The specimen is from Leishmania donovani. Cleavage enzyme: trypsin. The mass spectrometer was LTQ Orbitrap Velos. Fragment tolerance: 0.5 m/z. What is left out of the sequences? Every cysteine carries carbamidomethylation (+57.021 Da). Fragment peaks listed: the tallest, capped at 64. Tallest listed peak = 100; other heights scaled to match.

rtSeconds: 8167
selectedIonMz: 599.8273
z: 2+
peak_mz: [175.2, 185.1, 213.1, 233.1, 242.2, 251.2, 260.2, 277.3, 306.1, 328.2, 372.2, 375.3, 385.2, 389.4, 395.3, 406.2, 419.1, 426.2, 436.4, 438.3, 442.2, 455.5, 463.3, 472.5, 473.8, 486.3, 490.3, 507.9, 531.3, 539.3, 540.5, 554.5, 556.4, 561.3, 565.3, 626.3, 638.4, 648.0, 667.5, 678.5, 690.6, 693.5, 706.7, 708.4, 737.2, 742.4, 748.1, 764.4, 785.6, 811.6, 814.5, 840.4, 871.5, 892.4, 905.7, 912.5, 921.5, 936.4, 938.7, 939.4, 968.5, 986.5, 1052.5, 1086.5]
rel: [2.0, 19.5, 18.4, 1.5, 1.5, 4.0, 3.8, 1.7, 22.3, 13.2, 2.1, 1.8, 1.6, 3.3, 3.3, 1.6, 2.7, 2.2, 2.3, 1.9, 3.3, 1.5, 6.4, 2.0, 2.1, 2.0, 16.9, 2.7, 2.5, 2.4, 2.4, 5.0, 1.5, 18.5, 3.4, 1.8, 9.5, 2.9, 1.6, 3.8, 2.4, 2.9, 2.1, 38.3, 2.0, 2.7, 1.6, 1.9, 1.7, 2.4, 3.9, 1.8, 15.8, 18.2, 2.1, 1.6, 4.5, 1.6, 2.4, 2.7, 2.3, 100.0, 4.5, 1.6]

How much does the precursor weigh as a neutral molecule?
Neutral mass: 1197.640 Da; formula: (m/z − 1.00728) × 2.

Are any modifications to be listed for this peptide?
None.

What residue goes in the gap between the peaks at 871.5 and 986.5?
Spacing 115.0 -> aspartate (D), residue mass 115.0.

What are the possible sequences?
LVDYFATELK, probability 0.99

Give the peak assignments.
y8+ = 986.5; y6+ = 708.4; a2+ = 185.1; y5+ = 561.3; b2+ = 213.1; y4+ = 490.3; y7+ = 871.5; b3+ = 328.2; b5+ = 638.4; a4+ = 463.3; b9+ = 1052.5; b8-H2O+ = 921.5; y2+ = 260.2; y3+ = 389.4; b8+ = 939.4; y8-H2O+ = 968.5; y7++ = 436.4; y3-NH3+ = 372.2

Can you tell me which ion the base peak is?
The identity of the m/z 986.5 peak is y8+: the last 8 residues (DYFATELK), charge 1+.

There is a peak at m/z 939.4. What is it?
The ion b8+ accounts for m/z 939.4: the first 8 residues (LVDYFATE), charge 1+.